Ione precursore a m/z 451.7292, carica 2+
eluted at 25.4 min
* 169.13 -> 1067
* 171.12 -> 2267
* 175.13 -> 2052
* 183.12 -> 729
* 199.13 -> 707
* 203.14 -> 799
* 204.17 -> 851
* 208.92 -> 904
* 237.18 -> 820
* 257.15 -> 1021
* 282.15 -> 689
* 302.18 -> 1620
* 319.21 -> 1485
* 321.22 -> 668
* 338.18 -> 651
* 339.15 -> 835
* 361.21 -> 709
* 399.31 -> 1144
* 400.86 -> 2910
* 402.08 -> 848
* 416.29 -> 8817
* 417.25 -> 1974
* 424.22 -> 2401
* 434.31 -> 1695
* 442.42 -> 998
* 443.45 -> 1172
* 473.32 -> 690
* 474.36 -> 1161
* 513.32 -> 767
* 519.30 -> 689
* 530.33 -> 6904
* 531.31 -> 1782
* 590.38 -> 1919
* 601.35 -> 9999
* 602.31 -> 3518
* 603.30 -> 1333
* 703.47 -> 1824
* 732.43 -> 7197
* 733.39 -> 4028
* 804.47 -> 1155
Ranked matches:
#1 GLMANPSGR - 99%
Molecular formula: C36H63N13O12S | Intensity explained: 64% | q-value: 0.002 | Stretches of unproven order: G1-L2, S7-G8
Fragment ions:
- 171.12: b2
- 175.13: y1
- 208.92: y4++
- 302.18: b3
- 319.21: y3
- 416.29: y4
- 417.25: y4 iso1
- 513.32: y5-NH3
- 530.33: y5
- 531.31: y5 iso1
- 601.35: y6
- 602.31: y6 iso1
- 732.43: y7
- 733.39: y7 iso1

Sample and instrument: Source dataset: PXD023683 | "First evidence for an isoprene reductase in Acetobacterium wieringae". Recorded for this sample: organism: enrichment culture (Acetobacterium wieringae and Comamonas sp.); material: cells; medium: H2/bicarbonate minimal medium; treatment: no isoprene; time: 10 days. Proteins were proteolysed with trypsin. Note that the data were acquired on Orbitrap Fusion Lumos with HCD fragmentation. Fragment tolerance: 0.5 m/z.